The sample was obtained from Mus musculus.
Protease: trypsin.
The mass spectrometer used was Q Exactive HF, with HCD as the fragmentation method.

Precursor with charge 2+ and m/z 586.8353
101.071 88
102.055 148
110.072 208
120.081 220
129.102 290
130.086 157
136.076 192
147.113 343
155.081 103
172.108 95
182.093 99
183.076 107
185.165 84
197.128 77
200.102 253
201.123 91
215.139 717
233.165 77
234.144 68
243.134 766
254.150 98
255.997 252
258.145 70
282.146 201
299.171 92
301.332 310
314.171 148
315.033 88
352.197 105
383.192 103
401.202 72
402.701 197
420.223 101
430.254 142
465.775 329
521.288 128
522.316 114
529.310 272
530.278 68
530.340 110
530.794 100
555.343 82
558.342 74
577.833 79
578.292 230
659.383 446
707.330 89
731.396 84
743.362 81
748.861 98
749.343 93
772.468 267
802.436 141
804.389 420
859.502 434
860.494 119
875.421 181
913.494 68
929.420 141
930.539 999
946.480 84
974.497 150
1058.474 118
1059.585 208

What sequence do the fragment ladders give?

Since the precursor at m/z 586.8353 has charge 2+, its neutral mass is 1171.656 Da.

y series, reading in from the C-terminus, initial value water plus a proton (19.018):
y1 147.113: +128.095 = K
y(n) 530.340: +383.227 = residues not identified by this step
y(n) 659.383: +129.043 = E
y(n) 772.468: +113.085 = L/I
y(n) 859.502: +87.034 = S
y(n) 930.539: +71.037 = A
y(n) 1059.585: +129.046 = E
Final y -> MH+: 113.08 = L/I

b series from the N-terminal end, starting value H+ (1.007):
b2 243.134: +242.127 = a mass that would fit E + L/I, or K + N
b3 314.171: +71.037 = A
b4 401.202: +87.031 = S

Together the steps give LEASLE[gap 383.227]K, with each open stretch written as its mass. I and L are not distinguished.

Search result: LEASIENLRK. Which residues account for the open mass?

383.227 = NLR (calculated 383.228)
The whole peptide comes to 1171.656 Da, against 1171.656 measured.

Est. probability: 99%
Ions assigned: 147.113 [y1+] | 530.340 [y4+] | 659.383 [y5+] | 772.468 [y6+] | 859.502 [y7+] | 430.254 [y7++] | 930.539 [y8+] | 465.775 [y8++] | 1059.585 [y9+] | 243.134 [b2+] | 314.171 [b3+] | 401.202 [b4+] | 129.102 [y1-H2O+] | 130.086 [y1-NH3+] | 521.288 [y9-H2O++] | 383.192 [b4-H2O+] | 215.139 [a2+] | 577.833 [precursor-H2O++] | 201.123 [internal-SI] | 102.055 [imm(E)]